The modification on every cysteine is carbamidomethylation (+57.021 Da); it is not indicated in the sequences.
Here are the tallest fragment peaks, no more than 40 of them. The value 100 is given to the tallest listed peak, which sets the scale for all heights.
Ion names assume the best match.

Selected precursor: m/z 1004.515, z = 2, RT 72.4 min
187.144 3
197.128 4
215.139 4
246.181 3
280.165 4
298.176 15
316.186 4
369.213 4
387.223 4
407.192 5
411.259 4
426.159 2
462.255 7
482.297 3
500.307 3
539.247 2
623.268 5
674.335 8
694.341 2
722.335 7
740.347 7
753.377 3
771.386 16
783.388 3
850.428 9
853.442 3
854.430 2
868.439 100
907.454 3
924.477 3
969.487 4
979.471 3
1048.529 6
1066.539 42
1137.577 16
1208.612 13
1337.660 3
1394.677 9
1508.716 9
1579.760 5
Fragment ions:
| m/z | ion |
|---|---|
| 246.18 | y2 |
| 462.26 | y4 |
| 674.34 | y6 |
| 771.39 | y7 |
| 868.44 | y8 |
| 969.49 | y9 |
| 1066.54 | y10 |
| 1137.58 | y11 |
| 1208.61 | y12 |
| 1337.66 | y13 |
| 1394.68 | y14 |
| 1508.72 | y15 |
| 1579.76 | y16 |
| 215.14 | b2 |
| 316.19 | b3 |
| 500.31 | b5 |
| 753.38 | y7-H2O |
| 850.43 | y8-H2O |
| 1048.53 | y10-H2O |
| 197.13 | b2-H2O |
| 298.18 | b3-H2O |
| 411.26 | b4-H2O |
| 482.30 | b5-H2O |
| 783.39 | b8-NH3 |
| 853.44 | b9-H2O |
| 854.43 | b9-NH3 |
| 924.48 | b10-H2O |
| 187.14 | a2 |
| 387.22 | int(TTLA) |
| 407.19 | int(PPPD) |
| 623.27 | int(PPPDSE) |
Suggested sequence: LTTLANGEAAPTPPPDSEVK
ID confidence: very high
Mods: none
Bonds covered: 15 of 19
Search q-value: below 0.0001
From protein: ATP-dependent RNA helicase DDX18 (Ddx18, Q8K363)
Position in protein: 90-109
Taxon: Mus musculus
Precursor neutral mass: 2007.015 Da
Residues whose order the peaks leave open: L1-T2, P15-D16, S17-E18, V19-K20

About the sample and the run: The sample originates from Mus musculus. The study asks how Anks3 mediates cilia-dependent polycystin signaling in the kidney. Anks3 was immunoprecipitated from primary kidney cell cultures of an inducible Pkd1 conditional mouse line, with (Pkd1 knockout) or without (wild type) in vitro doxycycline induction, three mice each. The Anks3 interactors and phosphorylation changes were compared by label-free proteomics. Conditions of this sample: strain: Pkd1 flox/flox; Pax8rtTA; TetOCre; material: primary kidney cell culture; extract: anti-Anks3 immunoprecipitate, 75 kDa gel band. Protein cleavage by trypsin. What were the spectra measured on? Q Exactive Plus.